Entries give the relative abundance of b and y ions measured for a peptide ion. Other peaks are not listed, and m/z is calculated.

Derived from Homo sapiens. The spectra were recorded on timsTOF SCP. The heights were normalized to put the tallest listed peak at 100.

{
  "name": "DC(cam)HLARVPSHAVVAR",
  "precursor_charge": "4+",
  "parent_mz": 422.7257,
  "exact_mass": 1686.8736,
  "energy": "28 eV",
  "msms": [[246.156, 45, "y2"], [276.065, 18, "b2"], [326.698, 36, "y6^2+"], [345.224, 58, "y3"], [377.177, 32, "b6^2+"], [413.124, 33, "b3"], [418.741, 38, "y8^2+"], [426.711, 33, "b7^2+"], [444.293, 84, "y4"], [475.237, 31, "b8^2+"], [515.330, 100, "y5"], [518.753, 25, "b9^2+"], [526.208, 26, "b4"], [581.844, 25, "y11^2+"], [587.283, 44, "b10^2+"], [597.245, 23, "b5"], [638.386, 46, "y12^2+"], [652.389, 26, "y6"], [706.915, 25, "y13^2+"], [739.421, 21, "y7"], [753.346, 29, "b6"], [836.474, 21, "y8"], [852.414, 22, "b7"], [1036.499, 19, "b9"]]
}

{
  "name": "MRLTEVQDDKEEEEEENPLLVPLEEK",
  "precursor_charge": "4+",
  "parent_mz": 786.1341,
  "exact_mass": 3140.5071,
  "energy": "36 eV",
  "msms": [[308.171, 100, "y5^2+"], [615.335, 60, "y5"], [714.403, 32, "y6"], [730.392, 37, "b6"], [827.487, 43, "y7"]]
}

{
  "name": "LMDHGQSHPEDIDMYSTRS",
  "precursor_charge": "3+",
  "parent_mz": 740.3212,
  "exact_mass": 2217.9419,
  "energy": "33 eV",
  "msms": [[430.184, 28, "y7^2+"], [453.698, 50, "b8^2+"], [497.218, 33, "b4"], [613.294, 72, "y5"], [624.259, 99, "b11^2+"], [657.288, 70, "y11^2+"], [680.801, 62, "b12^2+"], [744.334, 32, "y6"], [769.330, 36, "b7"], [803.835, 50, "b14^2+"], [833.362, 74, "y14^2+"], [859.361, 54, "y7"], [861.873, 59, "y15^2+"], [906.389, 27, "b8"], [930.402, 38, "y16^2+"], [987.916, 100, "y17^2+"], [1087.472, 63, "y9"]]
}

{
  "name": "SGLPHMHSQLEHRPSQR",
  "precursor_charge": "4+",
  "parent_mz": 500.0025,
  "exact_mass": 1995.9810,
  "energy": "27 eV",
  "msms": [[380.682, 94, "b7^2+"], [390.715, 100, "y6^2+"], [455.236, 63, "y7^2+"], [487.262, 34, "y4"], [492.257, 29, "b5"], [511.778, 63, "y8^2+"], [575.807, 42, "y9^2+"], [619.323, 70, "y10^2+"], [623.297, 71, "b6"], [643.363, 14, "y5"], [687.853, 65, "y11^2+"], [753.373, 70, "y12^2+"], [821.903, 56, "y13^2+"], [870.429, 62, "y14^2+"]]
}

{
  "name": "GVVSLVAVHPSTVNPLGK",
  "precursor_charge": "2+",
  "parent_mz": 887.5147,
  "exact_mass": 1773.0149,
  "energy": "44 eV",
  "msms": [[343.198, 92, "b4"], [414.271, 52, "y4"], [456.282, 76, "b5"], [528.314, 100, "y5"], [555.350, 83, "b6"], [626.387, 90, "b7"], [627.382, 52, "y6"], [725.456, 46, "b8"], [815.462, 62, "y8"], [862.515, 43, "b9"], [912.515, 36, "y9"], [1049.574, 42, "y10"], [1219.679, 19, "y12"], [1360.758, 47, "b14"]]
}

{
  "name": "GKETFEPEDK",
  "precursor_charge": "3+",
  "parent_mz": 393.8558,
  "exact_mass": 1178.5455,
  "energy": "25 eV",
  "msms": [[315.166, 81, "b3"], [391.182, 80, "y3"], [416.214, 80, "b4"], [488.235, 100, "y4"], [563.282, 56, "b5"], [617.278, 39, "y5"]]
}

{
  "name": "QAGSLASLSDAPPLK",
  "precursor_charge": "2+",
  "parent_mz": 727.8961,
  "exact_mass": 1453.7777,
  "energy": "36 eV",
  "msms": [[454.302, 100, "y4"], [457.241, 18, "b5"], [525.340, 57, "y5"], [727.398, 75, "y7"], [728.394, 76, "b8"], [840.483, 71, "y8"], [927.515, 30, "y9"], [998.552, 26, "y10"], [1001.490, 32, "b11"], [1111.636, 51, "y11"], [1255.689, 38, "y13"]]
}

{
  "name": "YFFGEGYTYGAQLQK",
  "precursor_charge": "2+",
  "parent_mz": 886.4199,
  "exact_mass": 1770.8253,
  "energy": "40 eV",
  "msms": [[311.139, 60, "b2"], [388.255, 43, "y3"], [458.207, 76, "b3"], [515.229, 76, "b4"], [516.314, 49, "y4"], [587.351, 59, "y5"], [644.271, 100, "b5"], [644.373, 50, "y6"], [701.293, 35, "b6"], [807.436, 51, "y7"], [864.356, 24, "b7"], [908.484, 40, "y8"], [965.404, 35, "b8"], [1071.547, 23, "y9"], [1128.568, 36, "y10"], [1257.611, 40, "y11"], [1314.632, 22, "y12"], [1384.584, 16, "b12"], [1461.701, 27, "y13"], [1497.668, 10, "b13"]]
}

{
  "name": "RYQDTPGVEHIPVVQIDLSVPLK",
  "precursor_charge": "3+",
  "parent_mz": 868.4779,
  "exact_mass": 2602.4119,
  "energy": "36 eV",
  "msms": [[357.250, 8, "y3"], [543.350, 19, "y5"], [563.257, 30, "b4"], [592.278, 100, "b10^2+"], [648.820, 71, "b11^2+"], [654.400, 64, "y12^2+"], [656.434, 41, "y6"], [697.347, 34, "b12^2+"], [710.942, 72, "y13^2+"], [746.881, 57, "b13^2+"], [796.415, 44, "b14^2+"], [860.444, 39, "b15^2+"], [884.545, 19, "y8"], [1012.604, 26, "y9"], [1021.088, 30, "y19^2+"], [1183.549, 4, "b10"]]
}

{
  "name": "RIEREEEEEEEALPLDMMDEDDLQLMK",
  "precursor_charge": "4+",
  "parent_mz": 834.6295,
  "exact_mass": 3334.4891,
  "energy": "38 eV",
  "msms": [[391.237, 90, "y3"], [496.242, 16, "y8^2+"], [519.296, 55, "y4"], [619.276, 65, "y10^2+"], [665.299, 100, "b10^2+"], [729.821, 47, "b11^2+"], [765.339, 71, "b12^2+"], [821.881, 83, "b13^2+"], [847.378, 80, "y14^2+"], [862.434, 55, "y7"], [984.463, 60, "b16^2+"], [991.477, 62, "y8"], [1049.984, 90, "b17^2+"], [1106.503, 47, "y9"], [1115.504, 27, "b18^2+"], [1237.544, 14, "y10"]]
}

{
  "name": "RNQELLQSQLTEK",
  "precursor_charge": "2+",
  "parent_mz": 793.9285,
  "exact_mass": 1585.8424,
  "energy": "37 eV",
  "msms": [[377.203, 66, "y3"], [490.287, 63, "y4"], [528.253, 91, "b4"], [618.346, 82, "y5"], [641.337, 98, "b5"], [705.378, 100, "y6"], [754.421, 77, "b6"], [882.479, 60, "b7"], [969.511, 49, "b8"], [1097.570, 66, "b9"], [1188.647, 36, "y10"], [1210.654, 56, "b10"], [1311.702, 72, "b11"]]
}